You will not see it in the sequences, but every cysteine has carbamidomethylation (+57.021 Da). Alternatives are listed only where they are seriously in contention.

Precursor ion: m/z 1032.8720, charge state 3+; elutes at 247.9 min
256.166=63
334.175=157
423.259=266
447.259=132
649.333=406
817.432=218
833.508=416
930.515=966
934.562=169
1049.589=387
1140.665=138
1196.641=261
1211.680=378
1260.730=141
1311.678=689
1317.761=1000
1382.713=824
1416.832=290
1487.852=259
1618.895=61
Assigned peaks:
423.259: y3
833.508: y7
934.562: y8
1049.589: y9
1196.641: y10
1311.678: y11
1382.713: y12
256.166: b3
817.432: b8
930.515: b9
1140.665: b11
1211.680: b12
Hits:
#1 LAAAGYNRIPLACETLADFDTPLSIYLK (prob. 90%)
Elemental formula: C141H222N34O42S; Theoretical neutral mass: 3095.6002 Da; Precursor mass error: -1.9 ppm; Share of listed intensity explained: 66%; Bond coverage: 12 of 27; Protein: Anthranilate synthase component 1 (trpE, Q88QS1); Precursor neutral mass: 3095.594 Da; Stretches of unproven order: L1-A3, A4-R8, P10-L11, C13-L16, P22-I25, Y26-K28
Further peaks fit a co-eluting peptide: AVYLMAVGGAAYLVAQAIRK, 2+, precursor 1033.08. Ions: b3 334.175, b4 447.259, b6 649.333, y13 1317.761, y14 1416.832

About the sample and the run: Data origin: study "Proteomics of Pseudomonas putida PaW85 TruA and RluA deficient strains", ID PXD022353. Derived from Pseudomonas putida KT2440. The sample: strain: PaW85 (KT2440 isogenic); material: whole cells; genotype: truA deletion; medium: M9 glucose + casamino acids; time: mid-log phase. Proteins were subjected to digestion with trypsin. Which instrument? LTQ Orbitrap XL.